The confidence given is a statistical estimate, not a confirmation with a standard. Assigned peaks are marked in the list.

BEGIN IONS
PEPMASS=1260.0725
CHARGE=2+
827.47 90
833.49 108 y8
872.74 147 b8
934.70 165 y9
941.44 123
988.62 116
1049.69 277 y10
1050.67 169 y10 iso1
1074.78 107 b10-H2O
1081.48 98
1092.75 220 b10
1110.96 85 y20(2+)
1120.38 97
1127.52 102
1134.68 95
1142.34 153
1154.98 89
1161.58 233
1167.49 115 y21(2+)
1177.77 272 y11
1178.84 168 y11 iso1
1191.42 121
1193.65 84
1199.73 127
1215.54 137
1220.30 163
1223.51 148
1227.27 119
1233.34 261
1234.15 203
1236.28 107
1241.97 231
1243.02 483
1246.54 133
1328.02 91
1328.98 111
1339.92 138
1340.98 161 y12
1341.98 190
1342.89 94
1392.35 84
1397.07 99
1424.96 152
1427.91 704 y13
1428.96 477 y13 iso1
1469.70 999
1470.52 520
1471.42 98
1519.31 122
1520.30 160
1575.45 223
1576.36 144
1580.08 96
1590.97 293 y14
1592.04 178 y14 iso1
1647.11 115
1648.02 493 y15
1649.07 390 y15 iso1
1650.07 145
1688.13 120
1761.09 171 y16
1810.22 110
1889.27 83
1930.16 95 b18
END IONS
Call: DALTTEQLGYSYQDTGDAWASAR
Chance of being right: 99%
Next best: none close
Formula: C108H159N29O41; Monoisotopic mass: 2518.1248 Da; Precursor error: +2.2 ppm; Bonds covered: 12 of 22; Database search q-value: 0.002; Residues the ladder does not order: D1-A2, T4-Q7, G16-A18, W19-R23

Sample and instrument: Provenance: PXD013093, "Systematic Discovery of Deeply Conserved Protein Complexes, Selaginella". Source organism: Selaginella moellendorffii. Sample conditions: run type: fraction series; material: green tissue; extract: native protein extract, size exclusion chromatography; fraction: SEC fraction 30. Digestion protease: trypsin. Instrument for these spectra: Orbitrap Fusion Lumos. Fragment masses are of low resolution, good to about 0.5 m/z.